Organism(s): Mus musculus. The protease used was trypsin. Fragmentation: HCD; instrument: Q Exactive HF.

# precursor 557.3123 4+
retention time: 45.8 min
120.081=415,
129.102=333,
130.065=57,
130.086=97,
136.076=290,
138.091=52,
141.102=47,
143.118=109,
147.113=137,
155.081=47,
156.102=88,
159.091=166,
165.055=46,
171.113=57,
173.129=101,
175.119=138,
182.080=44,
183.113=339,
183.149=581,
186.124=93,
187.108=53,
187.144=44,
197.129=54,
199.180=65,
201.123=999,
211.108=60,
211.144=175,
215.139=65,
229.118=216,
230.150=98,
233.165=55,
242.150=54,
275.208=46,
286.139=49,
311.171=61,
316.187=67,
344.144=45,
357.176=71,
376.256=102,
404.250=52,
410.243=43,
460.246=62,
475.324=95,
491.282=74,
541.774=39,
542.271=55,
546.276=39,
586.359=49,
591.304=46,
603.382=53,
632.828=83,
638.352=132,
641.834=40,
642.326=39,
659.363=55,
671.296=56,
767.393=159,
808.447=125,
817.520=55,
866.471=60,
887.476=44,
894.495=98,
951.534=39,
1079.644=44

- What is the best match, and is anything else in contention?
  EVPIGSWQLHYVTLQVTKK
P(correct): 0.99

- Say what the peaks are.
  {"129.102": "y1-H2O", "130.086": "y1-NH3", "136.076": "immonium Y", "147.113": "y1", "159.091": "immonium W", "201.123": "a2", "211.108": "b2-H2O", "229.118": "b2", "275.208": "y2", "376.256": "y3", "475.324": "y4", "542.271": "internal QLHY", "586.359": "y5-NH3", "603.382": "y5", "817.520": "y7", "894.495": "y15++", "1079.644": "y9"}
Likely co-fragmented peptide: LDDLINWAR/2 at m/z 558.30, with y1 175.119, b3 344.144, y4 546.276, y5 659.363, y7 887.476